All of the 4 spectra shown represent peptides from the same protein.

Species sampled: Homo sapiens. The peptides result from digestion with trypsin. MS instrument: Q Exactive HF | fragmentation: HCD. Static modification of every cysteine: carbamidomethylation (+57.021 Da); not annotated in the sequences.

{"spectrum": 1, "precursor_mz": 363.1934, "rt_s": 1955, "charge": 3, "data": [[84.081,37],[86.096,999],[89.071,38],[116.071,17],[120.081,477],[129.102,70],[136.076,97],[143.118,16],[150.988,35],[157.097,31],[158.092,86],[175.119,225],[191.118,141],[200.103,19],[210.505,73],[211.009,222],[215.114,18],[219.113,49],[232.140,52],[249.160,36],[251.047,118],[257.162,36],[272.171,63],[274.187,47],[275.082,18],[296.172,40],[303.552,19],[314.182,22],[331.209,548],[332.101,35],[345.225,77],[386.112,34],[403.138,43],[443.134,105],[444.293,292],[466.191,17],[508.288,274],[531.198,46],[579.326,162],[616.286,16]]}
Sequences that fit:
1) AQCGGGLLGVR, probability 0.99
Explained peaks: 86.096 imm L/I, 129.102 internal-GV-28, 157.097 internal-GV, 158.092 y(1)-17, 175.119 y(1), 200.103 b(2), 257.162 y(2)-17, 274.187 y(2), 275.082 internal-CGG, 314.182 y(3)-17, 331.209 y(3), 332.101 internal-CGGG, 403.138 internal-QCGG, 444.293 y(4), 531.198 b(6)

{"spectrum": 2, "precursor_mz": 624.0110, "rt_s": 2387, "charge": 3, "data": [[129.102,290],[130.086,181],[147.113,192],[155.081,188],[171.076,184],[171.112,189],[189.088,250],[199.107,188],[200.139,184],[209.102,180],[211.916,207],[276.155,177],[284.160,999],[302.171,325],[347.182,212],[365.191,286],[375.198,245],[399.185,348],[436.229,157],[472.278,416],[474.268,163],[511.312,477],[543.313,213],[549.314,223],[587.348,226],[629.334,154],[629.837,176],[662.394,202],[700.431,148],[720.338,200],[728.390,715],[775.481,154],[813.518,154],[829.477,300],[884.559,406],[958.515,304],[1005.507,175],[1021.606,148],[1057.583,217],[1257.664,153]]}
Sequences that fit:
1) STILPTAEVEGTKAPVEK, probability 0.99
Explained peaks: 129.102 y(1)-18, 130.086 y(1)-17, 147.113 y(1), 171.076 b(2)-18, 171.112 internal-PT-28, 189.088 b(2), 199.107 internal-PT, 200.139 internal-KA, 276.155 y(2), 284.160 b(3)-18, 302.171 b(3), 399.185 internal-PTAE, 472.278 y(4), 543.313 y(5), 629.334 y(12)(2+), 629.837 y(12)(2+) M+1, 728.390 y(14)(2+), 829.477 y(8), 958.515 y(9), 1057.583 y(10), 1257.664 y(12)
Looks chimeric with: NLHALILVNNK (2+, m/z 624.88): 365.191 b(3), 375.198 y(3), 436.229 b(4), 474.268 y(4), 549.314 b(5), 587.348 y(5), 662.394 b(6), 700.431 y(6), 775.481 b(7), 813.518 y(7), 884.559 y(8)

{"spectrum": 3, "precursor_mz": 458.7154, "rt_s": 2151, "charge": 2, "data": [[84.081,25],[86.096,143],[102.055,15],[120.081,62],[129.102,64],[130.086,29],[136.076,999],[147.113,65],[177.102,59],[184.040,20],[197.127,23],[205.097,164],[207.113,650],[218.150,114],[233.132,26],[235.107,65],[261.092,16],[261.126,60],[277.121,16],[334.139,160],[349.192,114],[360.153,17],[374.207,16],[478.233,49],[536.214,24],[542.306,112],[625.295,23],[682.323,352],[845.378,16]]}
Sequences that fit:
1) AYGFEMAK, probability 0.99
Explained peaks: 84.081 imm K-17, 102.055 imm E, 120.081 imm F, 129.102 y(1)-18, 130.086 y(1)-17, 136.076 imm Y, 147.113 y(1), 177.102 internal-GF-28, 205.097 internal-GF, 207.113 a(2), 218.150 y(2), 235.107 b(2), 261.092 internal-EM, 334.139 internal-GFE, 349.192 y(3), 478.233 y(4), 625.295 y(5), 682.323 y(6), 845.378 y(7)

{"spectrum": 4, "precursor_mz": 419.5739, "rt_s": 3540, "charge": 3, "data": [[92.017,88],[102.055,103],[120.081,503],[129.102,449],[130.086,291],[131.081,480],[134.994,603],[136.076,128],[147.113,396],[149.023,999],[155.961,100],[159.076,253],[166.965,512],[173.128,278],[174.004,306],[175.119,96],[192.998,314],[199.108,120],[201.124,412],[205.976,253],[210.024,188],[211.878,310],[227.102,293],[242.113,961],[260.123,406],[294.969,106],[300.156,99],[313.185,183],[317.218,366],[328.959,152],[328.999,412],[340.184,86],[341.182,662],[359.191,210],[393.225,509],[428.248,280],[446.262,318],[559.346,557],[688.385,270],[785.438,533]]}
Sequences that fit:
1) SATVIPEIEGIK, probability 0.99
Explained peaks: 102.055 imm E, 129.102 y(1)-18, 130.086 y(1)-17, 131.081 a(2), 147.113 y(1), 159.076 b(2), 173.128 internal-TV-28, 199.108 internal-PE-28, 201.124 internal-TV, 227.102 internal-PE, 242.113 b(3)-18, 260.123 b(3), 300.156 internal-IEG, 317.218 y(3), 340.184 internal-IPE, 341.182 b(4)-18, 359.191 b(4), 393.225 y(7)(2+), 428.248 y(4)-18, 446.262 y(4), 559.346 y(5), 688.385 y(6), 785.438 y(7)

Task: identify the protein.
Versican core protein (VCAN, P13611).